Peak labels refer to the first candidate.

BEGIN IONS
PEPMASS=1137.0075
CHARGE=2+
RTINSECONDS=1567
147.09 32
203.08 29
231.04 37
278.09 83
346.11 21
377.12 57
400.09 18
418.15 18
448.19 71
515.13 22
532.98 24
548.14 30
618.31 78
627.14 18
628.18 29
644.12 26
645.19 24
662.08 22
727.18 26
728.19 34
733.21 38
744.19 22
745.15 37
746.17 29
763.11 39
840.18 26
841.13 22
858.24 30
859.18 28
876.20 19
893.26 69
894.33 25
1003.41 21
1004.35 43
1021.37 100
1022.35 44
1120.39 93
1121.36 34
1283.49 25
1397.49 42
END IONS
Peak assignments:
147.09,y1
278.09,y2
377.12,y3
448.19,y4
618.31,y6
733.21,y7
893.26,y8
1021.37,y9
1120.39,y10
1283.49,y11
1397.49,y12
231.04,b2
346.11,b3
548.14,b5
662.08,b6
763.11,b7
876.20,b8
1003.41,y9-H2O
1004.35,y9-NH3
644.12,b6-H2O
745.15,b7-H2O
858.24,b8-H2O
203.08,a2
894.33,y8 iso1
1022.35,y9 iso1
1121.36,y10 iso1
Proposed peptides:
1. TEDSDNTINYVQC[Carbamidomethyl]DGLAVMK, 99%
PTMs: carbamidomethylation on C13
Molecular formula: C93H149N25O37S2
Calculated mass: 2271.9988 Da
Mass error: +0.7 ppm
Matched intensity: 77%
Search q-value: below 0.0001
Protein: Eukaryotic translation initiation factor 3 subunit H (eIF3h, Q9U9Q4)
Taxon: Drosophila melanogaster
Precursor neutral mass: 2272.000 Da
Order not fixed by the main ion series: T1-E2, S4-D5, G15-L16

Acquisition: The study covers Drosophila melanogaster and Homo sapiens. The sample: strain: S2. Protease used: trypsin. Instrument = Orbitrap Fusion. Fragment tolerance: 0.5 m/z.